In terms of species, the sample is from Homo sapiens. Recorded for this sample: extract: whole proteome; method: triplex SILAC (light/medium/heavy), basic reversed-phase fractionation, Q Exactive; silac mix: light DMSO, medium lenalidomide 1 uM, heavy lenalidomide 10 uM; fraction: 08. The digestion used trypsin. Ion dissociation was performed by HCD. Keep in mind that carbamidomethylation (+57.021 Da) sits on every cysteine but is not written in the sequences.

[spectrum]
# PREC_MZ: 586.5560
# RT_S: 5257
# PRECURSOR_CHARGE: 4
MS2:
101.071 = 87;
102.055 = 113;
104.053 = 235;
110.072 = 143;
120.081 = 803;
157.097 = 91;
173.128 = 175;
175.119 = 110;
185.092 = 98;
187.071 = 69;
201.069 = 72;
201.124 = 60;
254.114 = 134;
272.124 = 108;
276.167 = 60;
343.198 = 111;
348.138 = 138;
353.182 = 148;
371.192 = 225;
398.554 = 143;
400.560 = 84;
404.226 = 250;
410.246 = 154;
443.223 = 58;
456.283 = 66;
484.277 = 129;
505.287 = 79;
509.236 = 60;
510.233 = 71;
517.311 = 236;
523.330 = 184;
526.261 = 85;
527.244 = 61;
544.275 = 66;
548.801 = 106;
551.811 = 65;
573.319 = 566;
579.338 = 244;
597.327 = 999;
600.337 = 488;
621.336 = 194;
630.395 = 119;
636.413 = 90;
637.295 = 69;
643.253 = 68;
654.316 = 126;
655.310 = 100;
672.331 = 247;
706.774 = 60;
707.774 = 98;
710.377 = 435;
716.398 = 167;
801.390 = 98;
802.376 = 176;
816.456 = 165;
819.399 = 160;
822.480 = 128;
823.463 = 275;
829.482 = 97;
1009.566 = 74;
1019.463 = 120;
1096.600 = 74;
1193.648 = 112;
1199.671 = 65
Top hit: QNSLTQFMSIPSSVIHPAMVR (99%)
Modifications: none | Intensity explained: 65% | Bond coverage: 11 of 20 | Protein: Translation initiation factor eIF2B subunit delta (EIF2B4, Q9UI10)
Interpreted peaks: y11 2+ = 597.327, Imm-F = 120.081, y5 = 573.319, y6 = 710.377, y7 = 823.463, b6 = 672.331, Imm-M = 104.053, int(PSSV) = 371.192, int(PSSVIH) = 621.336, b7-NH3 = 802.376, int(SL-CO) = 173.128, b7 = 819.399, Imm-H = 110.072, y11 3+ = 398.554, int(PSS-H2O) = 254.114, int(PSSVI) = 484.277, b6-H2O = 654.316, b9-H2O = 1019.463, y11 = 1193.648, int(LTQ) = 343.198, y1 = 175.119, int(PSS) = 272.124, y10 2+ = 548.801, b6-NH3 = 655.310, b7-H2O = 801.390, int(PS) = 185.092, int(PS-CO) = 157.097, a1 = 101.071, b5-H2O = 526.261, y9 2+ = 505.287, y9 = 1009.566, y10 = 1096.600, b5 = 544.275, b5-NH3 = 527.244, int(SL) = 201.124, b4 = 443.223